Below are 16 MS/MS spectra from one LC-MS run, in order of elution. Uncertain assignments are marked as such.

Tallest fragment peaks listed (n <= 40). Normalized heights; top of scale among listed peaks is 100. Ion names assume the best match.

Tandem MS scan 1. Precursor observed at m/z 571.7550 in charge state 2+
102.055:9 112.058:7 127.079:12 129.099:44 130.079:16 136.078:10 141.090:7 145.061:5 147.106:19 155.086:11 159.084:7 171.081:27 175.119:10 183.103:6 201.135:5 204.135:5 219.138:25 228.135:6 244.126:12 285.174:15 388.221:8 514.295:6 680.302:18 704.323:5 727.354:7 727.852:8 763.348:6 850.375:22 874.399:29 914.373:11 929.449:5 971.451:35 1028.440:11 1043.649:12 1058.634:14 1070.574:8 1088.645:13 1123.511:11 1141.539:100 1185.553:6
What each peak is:
175.119: y1
680.302: y6
914.373: y8
228.135: b2
850.375: y8-64
102.055: Imm-E
Potential peptides:
1) INSM(ox)SMEASR with an M+1 precursor	uncertain
Measured neutral mass: 1141.495 Da (M+1 peak)

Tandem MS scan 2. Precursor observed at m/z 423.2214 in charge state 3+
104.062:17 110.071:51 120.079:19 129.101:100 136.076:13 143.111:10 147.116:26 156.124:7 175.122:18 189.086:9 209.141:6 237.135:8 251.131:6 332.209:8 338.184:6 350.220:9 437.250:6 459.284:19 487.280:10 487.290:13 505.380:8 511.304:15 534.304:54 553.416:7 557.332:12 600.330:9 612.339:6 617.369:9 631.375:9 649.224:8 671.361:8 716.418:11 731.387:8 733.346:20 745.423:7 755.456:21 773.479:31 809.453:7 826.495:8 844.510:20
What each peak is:
175.122: y1
338.184: y2
437.250: y3
534.304: y4
237.135: b2
350.220: b3
487.280: b4
733.346: b6
332.209: b3-18
209.141: a2
459.284: a4
110.071: Imm-H
136.076: Imm-Y
Potential peptides:
1) HVLHMDPVYR with an M+1 precursor	secure
Chemical formula: C57H87N17O14S
Cleavages seen: 7 of 9
Measured neutral mass: 1266.642 Da (M+1 peak)

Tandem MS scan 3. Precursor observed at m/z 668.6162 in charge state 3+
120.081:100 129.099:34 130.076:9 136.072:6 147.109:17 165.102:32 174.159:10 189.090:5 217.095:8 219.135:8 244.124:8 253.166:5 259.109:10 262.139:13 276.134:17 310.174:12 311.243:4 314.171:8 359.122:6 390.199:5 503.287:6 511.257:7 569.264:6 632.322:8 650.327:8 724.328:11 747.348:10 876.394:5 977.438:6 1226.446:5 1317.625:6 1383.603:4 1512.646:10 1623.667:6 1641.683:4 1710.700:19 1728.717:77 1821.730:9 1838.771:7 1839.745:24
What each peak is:
262.139: y2
390.199: y3
503.287: y4
632.322: y5
747.348: y6
876.394: y7
977.438: y8
1512.646: y12
1641.683: y13
1728.717: y14
276.134: b2
1623.667: y13-18
1710.700: y14-18
1838.771: y15-18
259.109: b2-17
1839.745: b15-18
120.081: Imm-F
Potential peptides:
1) FQSEEQQQTEDELQDK + a sodium ion in place of a proton (+21.982 Da) (site open)	probable
Measured neutral mass: 2002.827 Da

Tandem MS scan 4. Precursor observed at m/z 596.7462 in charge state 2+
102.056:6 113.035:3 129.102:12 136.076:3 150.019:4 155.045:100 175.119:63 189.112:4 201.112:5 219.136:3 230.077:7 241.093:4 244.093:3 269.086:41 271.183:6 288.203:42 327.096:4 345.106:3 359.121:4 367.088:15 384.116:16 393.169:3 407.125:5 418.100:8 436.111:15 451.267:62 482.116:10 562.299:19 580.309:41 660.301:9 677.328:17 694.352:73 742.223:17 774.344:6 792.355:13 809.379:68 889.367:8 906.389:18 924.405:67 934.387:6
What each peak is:
175.119: y1
288.203: y2
451.267: y3
580.309: y4
694.352: y5
809.379: y6
924.405: y7
155.045: b2
269.086: b3
384.116: b4
742.223: b7
562.299: y4-18
677.328: y5-17
792.355: y6-17
906.389: y7-18
367.088: b4-17
482.116: b5-17
241.093: a3
230.077: internal ND
244.093: internal NE
327.096: internal N(-nh3)ND
345.106: internal NDD
359.121: internal DNE
102.056: Imm-E
136.076: Imm-Y
Potential peptides:
1) GN(-nh3)NDDNEYLR	favoured
2) GNN(-nh3)DDNEYLR	outside chance
The fragments leave the site open.
Measured neutral mass: 1191.478 Da

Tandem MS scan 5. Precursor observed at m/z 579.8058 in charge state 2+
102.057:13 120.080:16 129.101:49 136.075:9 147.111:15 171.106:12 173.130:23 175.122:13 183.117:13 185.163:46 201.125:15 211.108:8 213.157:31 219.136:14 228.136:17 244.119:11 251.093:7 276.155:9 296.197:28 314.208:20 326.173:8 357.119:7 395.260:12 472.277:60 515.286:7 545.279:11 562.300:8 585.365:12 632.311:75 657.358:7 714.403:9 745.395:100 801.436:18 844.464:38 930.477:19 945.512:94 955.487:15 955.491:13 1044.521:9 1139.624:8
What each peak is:
147.111: y1
276.155: y2
472.277: y4
585.365: y5
714.403: y6
801.436: y7
930.477: y8
1044.521: y9
228.136: b2
129.101: y1-18
211.108: b2-17
Potential peptides:
1) LNESEIPVEK with an M+1 precursor	secure
Chemical formula: C50H84N12O19
Cleavages seen: 8 of 9
Measured neutral mass: 1157.597 Da (M+1 peak)

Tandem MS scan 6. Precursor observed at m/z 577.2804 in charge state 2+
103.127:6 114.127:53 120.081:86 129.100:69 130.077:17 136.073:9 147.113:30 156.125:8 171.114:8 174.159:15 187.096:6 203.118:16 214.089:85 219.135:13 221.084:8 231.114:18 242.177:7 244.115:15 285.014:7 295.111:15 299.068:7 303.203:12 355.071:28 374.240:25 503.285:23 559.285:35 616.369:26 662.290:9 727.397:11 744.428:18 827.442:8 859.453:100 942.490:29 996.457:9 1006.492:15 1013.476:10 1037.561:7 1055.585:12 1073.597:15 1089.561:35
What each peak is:
147.113: y1
303.203: y3
374.240: y4
503.285: y5
616.369: y6
744.428: y7
859.453: y8
1006.492: y9
295.111: b2
727.397: y7-17
942.490: y9-64
231.114: b2-64
120.081: Imm-F
Potential peptides:
1) FM(ox)DQIEAGVK	secure
Chemical formula: C50H80N12O17S
Cleavages seen: 8 of 9
Measured neutral mass: 1152.546 Da
Peptide ends: one end was not made by the enzyme

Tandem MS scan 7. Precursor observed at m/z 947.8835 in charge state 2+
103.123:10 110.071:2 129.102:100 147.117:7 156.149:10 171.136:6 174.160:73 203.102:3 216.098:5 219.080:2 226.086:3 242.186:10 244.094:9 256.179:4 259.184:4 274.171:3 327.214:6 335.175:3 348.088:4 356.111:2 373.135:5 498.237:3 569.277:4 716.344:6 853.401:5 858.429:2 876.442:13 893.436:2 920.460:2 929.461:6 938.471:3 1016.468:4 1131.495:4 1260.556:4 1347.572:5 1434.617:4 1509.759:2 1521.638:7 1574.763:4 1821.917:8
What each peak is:
335.175: y3
498.237: y4
569.277: y5
716.344: y6
853.401: y7
1016.468: y8
1131.495: y9
1347.572: y11
1434.617: y12
1521.638: y13
244.094: b2
373.135: b3
129.102: y1-18
226.086: b2-18
356.111: b3-17
216.098: a2
110.071: Imm-H
Potential peptides:
1) NEESSSEDYHFAYGMK with an M+1 precursor	secure
Chemical formula: C81H112N20O31S
Cleavages seen: 11 of 15
Measured neutral mass: 1893.752 Da (M+1 peak)

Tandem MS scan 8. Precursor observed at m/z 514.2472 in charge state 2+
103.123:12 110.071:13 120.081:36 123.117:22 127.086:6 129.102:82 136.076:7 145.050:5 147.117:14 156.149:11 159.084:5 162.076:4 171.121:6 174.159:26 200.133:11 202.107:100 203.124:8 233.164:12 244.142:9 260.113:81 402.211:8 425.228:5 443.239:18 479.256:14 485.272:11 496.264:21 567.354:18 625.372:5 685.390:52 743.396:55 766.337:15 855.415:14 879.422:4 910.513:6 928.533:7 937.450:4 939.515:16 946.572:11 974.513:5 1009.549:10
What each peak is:
766.337: y6
879.422: y7
129.102: y1-18
233.164: a2
120.081: Imm-F
Potential peptides:
1) FLNENFDK with an M+1 precursor	favoured
Measured neutral mass: 1026.480 Da (M+1 peak)

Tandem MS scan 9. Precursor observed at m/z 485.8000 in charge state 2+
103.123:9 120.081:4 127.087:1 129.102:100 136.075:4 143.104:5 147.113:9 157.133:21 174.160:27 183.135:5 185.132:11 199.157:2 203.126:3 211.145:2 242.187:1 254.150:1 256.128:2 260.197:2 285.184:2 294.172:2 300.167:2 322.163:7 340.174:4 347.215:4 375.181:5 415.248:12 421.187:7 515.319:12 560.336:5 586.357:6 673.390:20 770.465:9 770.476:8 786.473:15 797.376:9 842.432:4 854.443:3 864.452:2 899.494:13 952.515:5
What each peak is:
147.113: y1
260.197: y2
515.319: y5
586.357: y6
673.390: y7
786.473: y8
129.102: y1-18
242.187: y2-18
157.133: a2
256.128: internal SAP
Potential peptides:
1) ALLSAPASLK	secure
Chemical formula: C44H79N11O13
Cleavages seen: 6 of 9
Measured neutral mass: 969.585 Da
Peptide ends: one end was not made by the enzyme

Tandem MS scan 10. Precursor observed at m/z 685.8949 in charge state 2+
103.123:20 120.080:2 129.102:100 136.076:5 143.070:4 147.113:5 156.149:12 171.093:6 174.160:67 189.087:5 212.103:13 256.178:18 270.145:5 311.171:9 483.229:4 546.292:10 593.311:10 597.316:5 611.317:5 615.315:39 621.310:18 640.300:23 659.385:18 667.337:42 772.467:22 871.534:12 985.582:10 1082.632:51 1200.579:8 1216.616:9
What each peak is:
659.385: y6
772.467: y7
871.534: y8
985.582: y9
1082.632: y10
189.087: b2
270.145: b3-18
311.171: internal VPN
Potential peptides:
1) STVPNVIINGISR with an M+1 precursor	secure
Chemical formula: C59H104N18O19
Cleavages seen: 6 of 12
Measured neutral mass: 1369.775 Da (M+1 peak)

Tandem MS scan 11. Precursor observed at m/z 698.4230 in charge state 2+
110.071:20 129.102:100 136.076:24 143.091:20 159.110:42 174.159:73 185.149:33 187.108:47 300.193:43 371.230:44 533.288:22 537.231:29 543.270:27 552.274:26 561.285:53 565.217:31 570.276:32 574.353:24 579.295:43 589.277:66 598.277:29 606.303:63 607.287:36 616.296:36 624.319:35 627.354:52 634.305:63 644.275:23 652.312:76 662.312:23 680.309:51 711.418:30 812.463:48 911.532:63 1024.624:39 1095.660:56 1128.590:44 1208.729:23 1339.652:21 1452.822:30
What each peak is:
574.353: y6
711.418: y7
812.463: y8
911.532: y9
1024.624: y10
1095.660: y11
1208.729: y12
187.108: b2
300.193: b3
371.230: b4
129.102: y1-18
159.110: a2
110.071: Imm-H
Potential peptides:
1) SVIAIVTHGILSGK with an M+1 precursor	secure
Chemical formula: C63H111N17O18
Cleavages seen: 7 of 13
Measured neutral mass: 1394.831 Da (M+1 peak)

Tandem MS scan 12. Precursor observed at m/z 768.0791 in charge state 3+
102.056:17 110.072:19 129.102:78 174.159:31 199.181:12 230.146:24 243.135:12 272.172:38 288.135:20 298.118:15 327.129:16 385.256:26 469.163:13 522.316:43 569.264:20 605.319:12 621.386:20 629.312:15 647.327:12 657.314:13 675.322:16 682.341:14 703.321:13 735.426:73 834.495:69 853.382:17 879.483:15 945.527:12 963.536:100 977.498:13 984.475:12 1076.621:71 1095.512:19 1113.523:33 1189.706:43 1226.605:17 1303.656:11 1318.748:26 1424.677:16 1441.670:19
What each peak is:
272.172: y2
385.256: y3
522.316: y4
621.386: y5
735.426: y6
834.495: y7
963.536: y8
1076.621: y9
1189.706: y10
1318.748: y11
879.483: y15^2
984.475: b8
1113.523: b9
1226.605: b10
945.527: y8-18
298.118: b2-18
853.382: b7-18
1095.512: b9-18
102.056: a1
288.135: a2
243.135: internal LE
327.129: internal PDN
682.341: internal PDNLEL
110.072: Imm-H
Potential peptides:
1) EWTKPDNLELLEVNVHLPR	secure
Chemical formula: C104H164N28O31
Cleavages seen: 11 of 18
Measured neutral mass: 2301.215 Da
Peptide ends: one end was not made by the enzyme

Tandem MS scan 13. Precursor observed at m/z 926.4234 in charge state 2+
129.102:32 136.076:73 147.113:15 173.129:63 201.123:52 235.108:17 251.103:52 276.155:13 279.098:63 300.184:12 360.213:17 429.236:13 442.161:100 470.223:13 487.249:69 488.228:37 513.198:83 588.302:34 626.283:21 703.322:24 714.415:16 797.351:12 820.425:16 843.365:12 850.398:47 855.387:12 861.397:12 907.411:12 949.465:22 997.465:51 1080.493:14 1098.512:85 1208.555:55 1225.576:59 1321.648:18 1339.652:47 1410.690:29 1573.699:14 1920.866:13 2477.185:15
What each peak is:
147.113: y1
276.155: y2
487.249: y4
588.302: y5
703.322: y6
850.398: y7
997.465: y8
1098.512: y9
1339.652: y11
1410.690: y12
279.098: b2
442.161: b3
513.198: b4
626.283: b5
855.387: b7
129.102: y1-18
470.223: y4-17
1080.493: y9-18
1208.555: y10-18
1321.648: y11-18
251.103: a2
235.108: internal YA
136.076: Imm-Y
Potential peptides:
1) DYYALQTFFN(deam)TPNEK	secure
Chemical formula: C86H118N18O28
Cleavages seen: 12 of 14
Measured neutral mass: 1850.832 Da

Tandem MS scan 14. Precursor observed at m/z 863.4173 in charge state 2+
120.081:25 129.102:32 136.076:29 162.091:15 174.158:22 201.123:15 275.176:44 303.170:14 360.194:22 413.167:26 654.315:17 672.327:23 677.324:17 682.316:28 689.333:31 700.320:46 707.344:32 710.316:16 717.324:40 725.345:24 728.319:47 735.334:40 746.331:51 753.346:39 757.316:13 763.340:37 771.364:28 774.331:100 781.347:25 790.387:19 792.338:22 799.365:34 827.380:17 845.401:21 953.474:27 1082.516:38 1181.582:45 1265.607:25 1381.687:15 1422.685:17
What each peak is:
677.324: y6
953.474: y8
1082.516: y9
1181.582: y10
1381.687: y12
413.167: b4-18
136.076: Imm-Y
Potential peptides:
1) DDISIVEYLTSEANR with an M+1 precursor	probable
Chemical formula: C73H117N19O29
Cleavages seen: 5 of 14
Measured neutral mass: 1724.820 Da (M+1 peak)

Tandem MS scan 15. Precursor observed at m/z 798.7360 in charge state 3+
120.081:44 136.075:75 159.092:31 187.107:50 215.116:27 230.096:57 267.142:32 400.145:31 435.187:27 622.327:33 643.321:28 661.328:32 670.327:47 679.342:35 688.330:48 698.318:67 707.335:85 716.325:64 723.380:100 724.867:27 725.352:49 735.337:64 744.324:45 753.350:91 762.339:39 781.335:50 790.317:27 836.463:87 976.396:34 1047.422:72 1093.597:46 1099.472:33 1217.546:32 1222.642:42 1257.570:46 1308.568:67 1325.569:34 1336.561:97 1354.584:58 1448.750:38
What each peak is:
622.327: y5
723.380: y6
836.463: y7
1093.597: y10
1222.642: y11
1448.750: y13
724.867: y13^2
400.145: b4-18
120.081: Imm-F
159.092: Imm-W
Potential peptides:
1) DNTSILWNPEEGSLLTQFATR with an M+2 precursor	probable
Chemical formula: C105H162N28O36
Cleavages seen: 6 of 20
Measured neutral mass: 2393.186 Da (M+2 peak)

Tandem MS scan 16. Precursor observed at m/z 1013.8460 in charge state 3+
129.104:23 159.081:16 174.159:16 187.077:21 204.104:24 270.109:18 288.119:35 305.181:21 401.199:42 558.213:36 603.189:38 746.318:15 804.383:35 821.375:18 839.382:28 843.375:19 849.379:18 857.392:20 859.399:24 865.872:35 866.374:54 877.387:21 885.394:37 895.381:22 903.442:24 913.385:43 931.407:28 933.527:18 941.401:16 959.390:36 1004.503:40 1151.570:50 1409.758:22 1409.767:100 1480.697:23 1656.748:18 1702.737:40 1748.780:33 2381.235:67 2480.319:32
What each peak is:
305.181: y3
933.527: y9
1409.767: y13
2381.235: y22
2480.319: y23
558.213: b6
129.104: y1-18
1151.570: b22-17^2
Potential peptides:
1) DADANAVSSDDLIDLLPEHITIDSIVTGK with an M+2 precursor	uncertain
Measured neutral mass: 3038.516 Da (M+2 peak)

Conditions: The digesting enzyme was trypsin.